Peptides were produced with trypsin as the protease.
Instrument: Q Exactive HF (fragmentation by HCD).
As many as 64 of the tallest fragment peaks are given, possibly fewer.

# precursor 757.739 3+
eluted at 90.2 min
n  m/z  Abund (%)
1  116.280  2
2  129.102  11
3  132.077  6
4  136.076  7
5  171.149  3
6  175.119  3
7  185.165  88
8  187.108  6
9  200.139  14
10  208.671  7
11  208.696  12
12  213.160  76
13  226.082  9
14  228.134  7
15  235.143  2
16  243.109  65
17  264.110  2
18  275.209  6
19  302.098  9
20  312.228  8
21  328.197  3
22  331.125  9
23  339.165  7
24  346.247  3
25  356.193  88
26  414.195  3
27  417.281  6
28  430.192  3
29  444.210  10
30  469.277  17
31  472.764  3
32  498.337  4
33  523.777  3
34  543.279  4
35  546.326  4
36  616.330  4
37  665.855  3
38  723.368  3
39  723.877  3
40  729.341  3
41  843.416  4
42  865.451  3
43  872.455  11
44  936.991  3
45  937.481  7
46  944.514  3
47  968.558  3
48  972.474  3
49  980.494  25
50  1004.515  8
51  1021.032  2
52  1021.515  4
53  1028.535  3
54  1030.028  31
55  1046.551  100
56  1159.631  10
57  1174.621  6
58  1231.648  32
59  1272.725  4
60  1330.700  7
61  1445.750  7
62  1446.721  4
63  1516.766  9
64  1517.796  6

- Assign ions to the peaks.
    129.102 y1-H2O
  185.165 a2
  187.108 internal VS
  200.139 internal AK
  213.160 b2
  228.134 internal NI
  275.209 y2
  312.228 b3
  331.125 internal SEN
  346.247 y3
  417.281 y4
  430.192 internal VSEN
  444.210 internal SENI
  546.326 y5
  616.330 y12++
  665.855 y13++
  723.368 y14++
  872.455 y17++
  936.991 y18++
  980.494 y19++
  1004.515 y9
  1021.032 y20-H2O++
  1021.515 y20-NH3++
  1030.028 y20++
  1174.621 y11
  1231.648 y12
  1330.700 y13
  1445.750 y14
  1516.766 y15

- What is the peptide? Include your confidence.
  LVVSENIADVGGLNC(cam)ALEAAKK
Probability correct: 99%
Further peaks fit a co-eluting peptide: NQLIPPTFVSVDGK [z=2] - b2 243.109, b3 356.193, b4 469.277, y10 1046.551, y11 1159.631, y12 1272.725